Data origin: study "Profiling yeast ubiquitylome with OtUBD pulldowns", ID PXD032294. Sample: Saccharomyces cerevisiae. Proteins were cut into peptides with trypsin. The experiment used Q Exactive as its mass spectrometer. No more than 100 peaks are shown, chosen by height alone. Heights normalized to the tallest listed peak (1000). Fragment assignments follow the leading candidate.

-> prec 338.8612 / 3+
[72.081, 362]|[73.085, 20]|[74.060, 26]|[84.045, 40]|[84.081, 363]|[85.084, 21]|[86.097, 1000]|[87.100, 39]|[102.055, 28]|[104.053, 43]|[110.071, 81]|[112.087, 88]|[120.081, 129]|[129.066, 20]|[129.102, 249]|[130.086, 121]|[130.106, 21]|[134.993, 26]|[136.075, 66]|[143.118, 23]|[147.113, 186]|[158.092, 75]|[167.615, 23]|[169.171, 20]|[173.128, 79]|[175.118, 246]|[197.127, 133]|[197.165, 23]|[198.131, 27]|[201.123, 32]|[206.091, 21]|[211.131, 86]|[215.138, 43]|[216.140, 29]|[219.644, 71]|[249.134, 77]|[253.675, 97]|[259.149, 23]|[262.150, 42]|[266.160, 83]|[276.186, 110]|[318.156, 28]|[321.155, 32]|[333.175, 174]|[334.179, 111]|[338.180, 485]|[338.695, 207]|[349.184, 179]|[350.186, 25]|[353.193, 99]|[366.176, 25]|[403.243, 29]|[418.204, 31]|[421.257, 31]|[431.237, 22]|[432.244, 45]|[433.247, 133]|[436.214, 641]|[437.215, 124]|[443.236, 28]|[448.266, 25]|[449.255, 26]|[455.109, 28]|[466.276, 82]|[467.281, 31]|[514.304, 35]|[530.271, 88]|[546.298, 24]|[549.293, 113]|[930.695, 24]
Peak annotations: 175.12 -> y(1) +R | 262.15 -> y(2) +S | 349.18 -> y(3) +S | 436.21 -> y(4) +S | 549.29 -> y(5) +L | 266.16 -> b(2) +KH | 353.19 -> b(3) +S | 466.28 -> b(4) +I | 158.09 -> y(1)-NH3 | 418.20 -> y(4)-H2O | 249.13 -> b(2)-NH3 | 448.27 -> b(4)-H2O | 173.13 -> int SI-CO | 201.12 -> int SI | 338.18 -> int HSI | 84.08 -> immonium K-NH3 | 86.10 -> immonium L/I | 110.07 -> immonium H | 112.09 -> immonium R-NH3 | 85.08 -> immonium K-NH3 13C | 87.10 -> immonium L/I 13C | 350.19 -> y(3) 13C | 437.22 -> y(4) 13C | 467.28 -> b(4) 13C
Rank 1: KHSILSSSR 99%
Molecular formula: C42H75N15O14
Monoisotopic mass: 1013.5618 Da
Cleavages seen: 7 of 8
Species: Saccharomyces cerevisiae
Neutral mass: 1013.562 Da